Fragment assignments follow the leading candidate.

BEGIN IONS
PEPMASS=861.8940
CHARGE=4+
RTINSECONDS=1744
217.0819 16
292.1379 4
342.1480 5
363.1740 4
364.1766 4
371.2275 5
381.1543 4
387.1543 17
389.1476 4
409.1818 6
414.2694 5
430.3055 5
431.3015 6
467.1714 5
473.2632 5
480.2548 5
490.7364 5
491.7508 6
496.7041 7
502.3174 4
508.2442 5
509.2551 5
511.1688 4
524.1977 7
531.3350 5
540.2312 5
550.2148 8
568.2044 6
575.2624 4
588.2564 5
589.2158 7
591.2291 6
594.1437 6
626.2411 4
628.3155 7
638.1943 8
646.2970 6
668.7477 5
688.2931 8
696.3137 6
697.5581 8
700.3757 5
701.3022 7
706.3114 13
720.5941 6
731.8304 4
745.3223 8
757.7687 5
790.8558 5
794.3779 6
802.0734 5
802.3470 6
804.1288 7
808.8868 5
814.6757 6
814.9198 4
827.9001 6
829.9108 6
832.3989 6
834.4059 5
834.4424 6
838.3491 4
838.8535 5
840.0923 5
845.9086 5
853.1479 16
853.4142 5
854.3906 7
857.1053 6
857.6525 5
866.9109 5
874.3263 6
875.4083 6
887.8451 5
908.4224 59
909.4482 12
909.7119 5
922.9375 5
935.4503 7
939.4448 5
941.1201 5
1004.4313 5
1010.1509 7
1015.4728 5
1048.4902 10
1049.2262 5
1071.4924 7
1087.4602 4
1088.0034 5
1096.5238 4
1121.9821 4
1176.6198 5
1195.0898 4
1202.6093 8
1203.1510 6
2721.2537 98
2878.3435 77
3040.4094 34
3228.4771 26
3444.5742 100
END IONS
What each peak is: 217.0819 = b2, 292.1379 = int. PGH, 371.2275 = int. VTIG, 387.1543 = b4-H2O, 430.3055 = y4, 540.2312 = b15+++, 550.2148 = b5-H2O, 706.3114 = b7-H2O, 745.3223 = b14++, 838.3491 = b16++, 838.8535 = b16++ iso1, 857.6525 = precursor-NH3++++, 875.4083 = y25+++, 2721.2537 = y26, 3040.4094 = y29, 3228.4771 = y31, 3444.5742 = precursor
Hits:
1) TDSTYGVPGHAHEHEGEAEAGHEEESAVTIGLK - very likely
Modifications: none; Elemental formula: C145H218N42O56; Calculated monoisotopic mass: 3443.5502 Da; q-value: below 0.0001; Neutral mass: 3443.547 Da; Residues the ladder does not order: T1-D2, S3-T4, Y5-V7, G9-H14, E17-T29, I30-K33

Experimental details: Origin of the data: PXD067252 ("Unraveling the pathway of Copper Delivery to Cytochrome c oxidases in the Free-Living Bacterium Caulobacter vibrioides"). Sample source (organism): Caulobacter vibrioides NA1000. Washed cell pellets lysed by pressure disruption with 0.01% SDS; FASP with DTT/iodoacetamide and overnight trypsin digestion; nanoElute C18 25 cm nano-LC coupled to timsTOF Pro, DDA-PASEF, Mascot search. Recorded for this sample: strain: NA1000; material: whole cells. Protease used: trypsin. Data were collected on timsTOF Pro.